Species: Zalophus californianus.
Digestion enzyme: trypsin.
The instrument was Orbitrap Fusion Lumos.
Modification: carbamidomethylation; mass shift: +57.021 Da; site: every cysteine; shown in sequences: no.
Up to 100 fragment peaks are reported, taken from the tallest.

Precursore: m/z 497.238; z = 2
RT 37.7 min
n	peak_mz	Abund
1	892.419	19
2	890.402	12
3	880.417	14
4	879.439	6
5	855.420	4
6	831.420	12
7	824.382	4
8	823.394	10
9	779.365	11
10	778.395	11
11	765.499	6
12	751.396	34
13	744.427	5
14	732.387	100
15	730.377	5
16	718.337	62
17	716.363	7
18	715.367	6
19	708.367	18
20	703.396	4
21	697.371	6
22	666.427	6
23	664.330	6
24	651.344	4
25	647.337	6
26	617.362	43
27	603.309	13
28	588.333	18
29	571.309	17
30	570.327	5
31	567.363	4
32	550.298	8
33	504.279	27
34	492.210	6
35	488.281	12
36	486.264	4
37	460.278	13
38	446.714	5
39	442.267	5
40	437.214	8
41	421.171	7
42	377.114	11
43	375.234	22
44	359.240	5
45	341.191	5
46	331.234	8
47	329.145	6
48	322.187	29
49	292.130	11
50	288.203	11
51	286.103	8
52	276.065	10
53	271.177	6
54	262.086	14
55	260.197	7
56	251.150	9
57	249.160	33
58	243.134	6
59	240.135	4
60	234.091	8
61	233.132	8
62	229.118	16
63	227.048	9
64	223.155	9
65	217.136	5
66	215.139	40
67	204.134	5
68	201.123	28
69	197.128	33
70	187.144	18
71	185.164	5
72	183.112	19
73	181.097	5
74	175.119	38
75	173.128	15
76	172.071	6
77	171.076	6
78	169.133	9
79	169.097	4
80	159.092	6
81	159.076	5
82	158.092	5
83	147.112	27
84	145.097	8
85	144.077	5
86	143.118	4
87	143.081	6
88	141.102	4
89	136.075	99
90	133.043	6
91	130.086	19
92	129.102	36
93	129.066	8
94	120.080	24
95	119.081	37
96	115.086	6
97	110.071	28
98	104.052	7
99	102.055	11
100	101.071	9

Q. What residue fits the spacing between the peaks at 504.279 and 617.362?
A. The two peaks differ by 113.083; this matches leucine or isoleucine (L/I), residue mass 113.084.

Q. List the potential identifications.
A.
* TCDLESLR: 99%

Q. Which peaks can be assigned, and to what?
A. y6 732.387, y5 617.362, y1 175.119, y4 504.279, y3 375.234, y7 892.419, b2 262.086, b3 377.114, y2 288.203, immonium E 102.055, a2 234.091, y2-17 271.177, immonium C(cam) 133.043, y6-17 715.367, y1-17 158.092, y7^2 446.714, y4-18 486.264

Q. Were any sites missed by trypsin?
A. Zero missed sites.